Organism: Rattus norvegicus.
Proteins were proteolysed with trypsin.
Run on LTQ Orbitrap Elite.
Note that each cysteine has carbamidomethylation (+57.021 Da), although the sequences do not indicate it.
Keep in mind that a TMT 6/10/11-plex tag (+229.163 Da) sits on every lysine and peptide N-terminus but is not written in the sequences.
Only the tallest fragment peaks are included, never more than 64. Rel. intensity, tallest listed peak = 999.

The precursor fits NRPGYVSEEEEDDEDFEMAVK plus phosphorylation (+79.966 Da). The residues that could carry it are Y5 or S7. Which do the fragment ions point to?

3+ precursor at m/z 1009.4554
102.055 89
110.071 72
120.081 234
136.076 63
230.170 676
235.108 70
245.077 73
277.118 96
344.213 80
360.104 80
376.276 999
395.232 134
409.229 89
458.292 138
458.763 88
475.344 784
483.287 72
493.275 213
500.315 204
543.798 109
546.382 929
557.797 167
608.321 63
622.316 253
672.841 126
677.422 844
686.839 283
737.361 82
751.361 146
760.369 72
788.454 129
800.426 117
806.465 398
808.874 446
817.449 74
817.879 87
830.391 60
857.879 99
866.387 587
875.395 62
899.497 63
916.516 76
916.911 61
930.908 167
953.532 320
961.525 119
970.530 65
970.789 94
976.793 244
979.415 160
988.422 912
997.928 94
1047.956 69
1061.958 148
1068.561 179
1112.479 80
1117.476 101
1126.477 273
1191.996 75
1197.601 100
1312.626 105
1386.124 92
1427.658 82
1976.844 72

Modification at S7 explains b5++ at 409.229, b6++ at 458.763 and b6 at 916.516; modification at Y5 does not. The peptide is NRPGYVS(+79.97)EEEEDDEDFEMAVK, with the modification on S7.

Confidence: 99%
Labelled peaks: 102.06 = imm. E; 120.08 = imm. F; 136.08 = imm. Y; 230.17 = intact tag; 245.08 = internal-ED; 277.12 = internal-FE; 344.21 = b1; 360.10 = internal-EDD; 376.28 = y1; 409.23 = b5++; 458.76 = b6++; 475.34 = y2; 483.29 = b2-NH3; 493.28 = b7-H3PO4++; 500.32 = b2; 546.38 = y3; 557.80 = b8-H3PO4++; 622.32 = b9-H3PO4++; 677.42 = y4; 686.84 = b10-H3PO4++; 751.36 = b11-H3PO4++; 788.45 = y5-H2O; 800.43 = b5-NH3; 806.47 = y5; 808.87 = b12-H3PO4++; 817.45 = b5; 866.39 = b13-H3PO4++; 899.50 = b6-NH3; 916.52 = b6; 930.91 = b14-H3PO4++; 953.53 = y6; 976.79 = parent-H3PO4+++; 988.42 = b15-H3PO4++; 1061.96 = b16-H3PO4++; 1068.56 = y7; 1126.48 = b17-H3PO4++; 1192.00 = b18-H3PO4++; 1197.60 = y8; 1312.63 = y9; 1427.66 = y10